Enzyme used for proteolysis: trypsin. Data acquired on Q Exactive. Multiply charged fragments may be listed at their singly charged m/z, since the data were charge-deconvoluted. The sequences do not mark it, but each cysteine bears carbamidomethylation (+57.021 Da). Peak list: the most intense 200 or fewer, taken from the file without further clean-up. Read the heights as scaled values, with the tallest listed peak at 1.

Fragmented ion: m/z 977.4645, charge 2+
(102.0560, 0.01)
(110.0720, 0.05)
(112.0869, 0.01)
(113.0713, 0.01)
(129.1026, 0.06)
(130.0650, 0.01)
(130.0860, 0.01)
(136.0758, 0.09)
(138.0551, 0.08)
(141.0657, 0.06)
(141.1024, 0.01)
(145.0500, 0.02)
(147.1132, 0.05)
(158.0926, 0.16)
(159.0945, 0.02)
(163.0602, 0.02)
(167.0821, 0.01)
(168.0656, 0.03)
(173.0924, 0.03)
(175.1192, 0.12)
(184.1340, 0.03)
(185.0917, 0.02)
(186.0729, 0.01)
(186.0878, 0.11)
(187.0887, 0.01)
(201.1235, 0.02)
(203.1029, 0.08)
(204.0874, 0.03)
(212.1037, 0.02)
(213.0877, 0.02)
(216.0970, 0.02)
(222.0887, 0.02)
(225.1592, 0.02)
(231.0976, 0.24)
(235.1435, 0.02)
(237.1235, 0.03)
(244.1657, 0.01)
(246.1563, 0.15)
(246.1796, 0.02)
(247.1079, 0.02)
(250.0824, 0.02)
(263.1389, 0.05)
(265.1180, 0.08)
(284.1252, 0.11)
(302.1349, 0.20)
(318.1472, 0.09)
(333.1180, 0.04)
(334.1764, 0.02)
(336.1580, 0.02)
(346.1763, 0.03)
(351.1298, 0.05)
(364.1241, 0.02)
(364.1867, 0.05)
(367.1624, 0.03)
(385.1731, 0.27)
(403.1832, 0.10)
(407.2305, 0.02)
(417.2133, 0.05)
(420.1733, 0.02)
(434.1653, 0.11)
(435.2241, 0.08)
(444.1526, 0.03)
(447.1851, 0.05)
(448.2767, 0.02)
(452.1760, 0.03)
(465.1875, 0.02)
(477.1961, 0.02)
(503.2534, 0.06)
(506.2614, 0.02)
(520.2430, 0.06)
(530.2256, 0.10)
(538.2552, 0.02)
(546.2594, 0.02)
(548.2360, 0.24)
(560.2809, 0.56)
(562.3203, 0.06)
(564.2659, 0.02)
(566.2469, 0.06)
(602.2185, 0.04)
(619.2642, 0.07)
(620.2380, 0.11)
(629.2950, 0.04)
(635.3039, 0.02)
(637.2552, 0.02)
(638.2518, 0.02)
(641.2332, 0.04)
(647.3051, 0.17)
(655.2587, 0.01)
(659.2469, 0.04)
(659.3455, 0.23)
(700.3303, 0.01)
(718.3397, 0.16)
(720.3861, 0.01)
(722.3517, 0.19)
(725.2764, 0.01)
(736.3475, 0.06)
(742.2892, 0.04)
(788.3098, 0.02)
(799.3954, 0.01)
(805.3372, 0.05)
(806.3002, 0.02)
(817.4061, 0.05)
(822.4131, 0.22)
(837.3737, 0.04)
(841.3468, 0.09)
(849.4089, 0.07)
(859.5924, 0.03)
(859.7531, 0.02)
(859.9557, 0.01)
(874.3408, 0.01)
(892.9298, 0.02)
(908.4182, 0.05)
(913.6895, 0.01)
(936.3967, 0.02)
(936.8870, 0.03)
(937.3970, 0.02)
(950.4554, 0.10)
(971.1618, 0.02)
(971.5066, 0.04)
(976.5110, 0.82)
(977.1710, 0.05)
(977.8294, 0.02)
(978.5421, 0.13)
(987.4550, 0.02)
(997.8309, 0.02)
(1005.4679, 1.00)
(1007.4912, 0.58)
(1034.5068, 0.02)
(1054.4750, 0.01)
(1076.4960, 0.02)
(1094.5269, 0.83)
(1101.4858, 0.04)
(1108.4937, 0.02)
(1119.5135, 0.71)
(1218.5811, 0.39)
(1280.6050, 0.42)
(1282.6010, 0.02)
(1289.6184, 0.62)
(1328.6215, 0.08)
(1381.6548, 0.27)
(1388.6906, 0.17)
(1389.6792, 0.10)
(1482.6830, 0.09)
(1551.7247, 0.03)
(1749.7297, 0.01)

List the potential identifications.
TEATYVAVNPADCNTTVK
Confidence: very high

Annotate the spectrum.
y(9)	1005.47
y(10)	1119.51
y(12)	1289.62
y(11)	1218.58
b(4)-H2O	385.17
b(5)-H2O	548.24
b(2)	231.10
b(3)	302.13
y(6)	722.35
y(13)	1388.69
b(6)-H2O	647.31
b(7)-H2O	718.34
b(3)-H2O	284.13
b(4)	403.18
internal ATY-H2O	318.15
imm(Y)	136.08
internal ATYV	435.22
internal TY	265.12
a(2)	203.10
b(7)	736.35
y(5)	562.32
y(1)-H2O	129.10
b(5)	566.25
b(8)-H2O	817.41
internal YV	263.14
y(1)	147.11
internal TYV	364.19
y(8)	908.42
y(7)	837.37
internal PADCNT	659.25
internal AT	173.09
internal TY-CO	237.12
internal PADC	444.15
internal TYV-H2O	346.18
y(4)	448.28
a(5)	538.26
b(2)-H2O	213.09
y(2)	246.18
internal YV-CO	235.14
internal YVA	334.18
internal TV	201.12
internal TY-H2O	247.11
internal NP	212.10
internal NT	216.10
y(9)-H2O	987.46
internal ATY	336.16
y(1)-NH3	130.09
imm(E)	102.06

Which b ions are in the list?
b2, b3, b4, b5 and b7.

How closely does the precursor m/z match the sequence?
The calculated m/z comes out at 977.4648, for an error of -0.3 ppm.